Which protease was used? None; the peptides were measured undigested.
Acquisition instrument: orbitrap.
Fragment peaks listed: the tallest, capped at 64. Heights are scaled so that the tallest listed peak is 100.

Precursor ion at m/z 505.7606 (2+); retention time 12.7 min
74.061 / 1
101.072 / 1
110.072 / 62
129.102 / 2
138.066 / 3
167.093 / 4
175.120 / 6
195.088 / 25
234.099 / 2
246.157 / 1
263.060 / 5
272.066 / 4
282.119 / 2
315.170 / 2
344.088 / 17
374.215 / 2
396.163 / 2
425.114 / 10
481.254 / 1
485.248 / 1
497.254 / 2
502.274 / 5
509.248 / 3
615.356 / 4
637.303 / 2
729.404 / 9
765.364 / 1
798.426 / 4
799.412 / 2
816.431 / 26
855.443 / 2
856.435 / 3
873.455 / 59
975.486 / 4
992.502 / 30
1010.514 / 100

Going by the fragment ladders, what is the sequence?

Charge 2+ and m/z 505.7606 put the neutral mass of the precursor at 1009.507 Da.

y series | from C-terminus | start H2O + H+ (19.018):
y1 175.120: +156.102 = R
y2 246.157: +71.037 = A
y3 374.215: +128.058 = Q
y4 502.274: +128.059 = Q
y5 615.356: +113.082 = L/I
y6 729.404: +114.048 = N
y7 816.431: +87.027 = S
y8 873.455: +57.024 = G
Gap from the last y ion to MH+: 137.06 = H

b series (read from the N-terminus; start 1.007, a proton):
b2 195.088: +194.081 = a gap that may be G + H (this step gives no order)
b3 282.119: +87.031 = S
b4 396.163: +114.044 = N
b5 509.248: +113.085 = L/I
b6 637.303: +128.055 = Q
b7 765.364: +128.061 = Q
Taking water and the last b ion from MH+ leaves 227.14 = a gap that may be A + R, or L/I + N, or Q + V (this step gives no order)

The peptide in the match is HGSNIQQAR, at 1009.505 Da by calculation. The mass differences alone cannot distinguish L from I.

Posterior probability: 0.99
Fragment annotation:
175.120 y(1)
246.157 y(2)
374.215 y(3)
502.274 y(4)
615.356 y(5)
729.404 y(6)
816.431 y(7)
873.455 y(8)
195.088 b(2)
282.119 b(3)
396.163 b(4)
509.248 b(5)
637.303 b(6)
765.364 b(7)
485.248 y(4)-17
798.426 y(7)-18
799.412 y(7)-17
855.443 y(8)-18
856.435 y(8)-17
167.093 a(2)
481.254 a(5)
1010.514 precursor
101.072 Imm-Q
110.072 Imm-H